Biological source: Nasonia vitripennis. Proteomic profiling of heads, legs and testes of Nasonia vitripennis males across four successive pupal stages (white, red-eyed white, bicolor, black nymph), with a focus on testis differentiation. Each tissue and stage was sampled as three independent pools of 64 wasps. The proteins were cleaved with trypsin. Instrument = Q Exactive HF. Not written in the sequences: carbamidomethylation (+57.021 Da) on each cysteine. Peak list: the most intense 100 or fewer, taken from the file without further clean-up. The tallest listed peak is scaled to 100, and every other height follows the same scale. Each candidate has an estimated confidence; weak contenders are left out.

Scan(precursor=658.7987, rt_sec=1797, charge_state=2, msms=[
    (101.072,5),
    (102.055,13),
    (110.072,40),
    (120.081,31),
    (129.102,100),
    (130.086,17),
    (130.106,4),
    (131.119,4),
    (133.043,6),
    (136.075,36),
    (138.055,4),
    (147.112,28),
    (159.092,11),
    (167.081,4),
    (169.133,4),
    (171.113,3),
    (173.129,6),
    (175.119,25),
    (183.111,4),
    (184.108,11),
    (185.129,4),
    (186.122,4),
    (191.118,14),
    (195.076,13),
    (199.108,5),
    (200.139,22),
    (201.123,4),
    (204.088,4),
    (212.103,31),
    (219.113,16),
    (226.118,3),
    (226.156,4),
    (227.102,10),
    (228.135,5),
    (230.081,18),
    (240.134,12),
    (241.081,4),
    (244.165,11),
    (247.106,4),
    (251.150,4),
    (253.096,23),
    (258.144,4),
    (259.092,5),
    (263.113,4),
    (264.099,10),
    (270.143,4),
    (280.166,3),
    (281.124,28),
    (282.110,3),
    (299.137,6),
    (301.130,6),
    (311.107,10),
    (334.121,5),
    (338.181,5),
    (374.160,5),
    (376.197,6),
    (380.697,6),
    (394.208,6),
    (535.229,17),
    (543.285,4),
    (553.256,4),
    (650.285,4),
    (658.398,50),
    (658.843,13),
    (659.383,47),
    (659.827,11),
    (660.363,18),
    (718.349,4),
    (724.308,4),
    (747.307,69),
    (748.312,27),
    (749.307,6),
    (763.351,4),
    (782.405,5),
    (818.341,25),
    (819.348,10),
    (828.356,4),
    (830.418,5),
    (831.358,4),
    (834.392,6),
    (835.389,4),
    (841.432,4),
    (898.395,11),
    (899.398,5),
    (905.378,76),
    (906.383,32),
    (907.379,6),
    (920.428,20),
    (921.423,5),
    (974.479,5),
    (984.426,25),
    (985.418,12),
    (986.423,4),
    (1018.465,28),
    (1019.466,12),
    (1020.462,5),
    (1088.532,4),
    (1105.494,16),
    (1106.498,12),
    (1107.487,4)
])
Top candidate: NPSLSAPDECAR (99%)
Elemental formula: C52H85N17O21S
Mass error: +0.1 ppm
Intensity explained: 37%
Bonds covered: 7 of 11
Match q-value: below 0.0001
Peak labels:
102.055: imm. E
133.043: imm. C(cam)
175.119: y1
184.108: a2
195.076: b2-NH3
212.103: b2
281.124: b3-H2O
282.110: b3-NH3
299.137: b3
374.160: y6(2+)
394.208: b4-H2O
535.229: y4
553.256: y10(2+)
650.285: prec-NH3(2+)
747.307: y6
748.312: y6+i
818.341: y7
819.348: y7+i
905.378: y8
906.383: y8+i
907.379: y8+2i
1018.465: y9
1019.466: y9+i
1020.462: y9+2i
1105.494: y10
1106.498: y10+i